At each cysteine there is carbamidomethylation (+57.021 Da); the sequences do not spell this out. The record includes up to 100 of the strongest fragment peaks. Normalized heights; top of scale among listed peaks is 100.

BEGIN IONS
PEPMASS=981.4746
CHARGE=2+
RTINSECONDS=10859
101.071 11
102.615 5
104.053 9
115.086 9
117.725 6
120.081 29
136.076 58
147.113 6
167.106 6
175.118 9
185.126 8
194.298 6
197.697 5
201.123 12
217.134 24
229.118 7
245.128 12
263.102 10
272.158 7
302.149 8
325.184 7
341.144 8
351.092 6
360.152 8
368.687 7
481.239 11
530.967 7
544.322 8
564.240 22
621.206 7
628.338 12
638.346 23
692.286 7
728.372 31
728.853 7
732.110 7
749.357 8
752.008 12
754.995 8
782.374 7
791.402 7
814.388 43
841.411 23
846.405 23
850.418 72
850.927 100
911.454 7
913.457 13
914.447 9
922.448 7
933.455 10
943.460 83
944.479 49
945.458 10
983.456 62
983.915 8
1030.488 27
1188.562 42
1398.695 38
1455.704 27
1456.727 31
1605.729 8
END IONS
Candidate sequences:
1) FDPFGPIGTSPPGPNPDHL (confidence 0.99)
PTMs: none
Theoretical neutral mass: 1960.9319 Da
Mass error: +1.4 ppm
Intensity explained: 45%
Bonds covered: 10 of 18
From protein: Proteasome inhibitor PI31 subunit (PSMF1, Q92530)
Measured neutral mass: 1960.935 Da
Residues the ladder does not order: F1-D2, P6-I7, G8-T9, G13-N15, P16-L19
Explained peaks:
481.239  y4
749.357  y7
846.405  y8
943.460  y9
1030.488  y10
1188.562  y12
1398.695  y14
1455.704  y15
728.372  y15(2+)
850.418  y17(2+)
263.102  b2
360.152  b3
564.240  b5
841.411  y17-H2O(2+)
914.447  b9-H2O
217.134  internal PF-CO
245.128  internal PF
272.158  internal IGT
302.149  internal PFG
325.184  internal GPIG
120.081  imm(F)

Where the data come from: Sample organism: Homo sapiens. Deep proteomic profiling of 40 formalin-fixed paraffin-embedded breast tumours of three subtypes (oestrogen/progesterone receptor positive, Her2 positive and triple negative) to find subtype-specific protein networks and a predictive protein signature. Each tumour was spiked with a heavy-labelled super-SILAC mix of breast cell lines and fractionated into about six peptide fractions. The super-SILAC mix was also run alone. Recorded for this sample: material: breast tumour tissue (FFPE) spiked with super-SILAC mix. Which fragmentation method? HCD.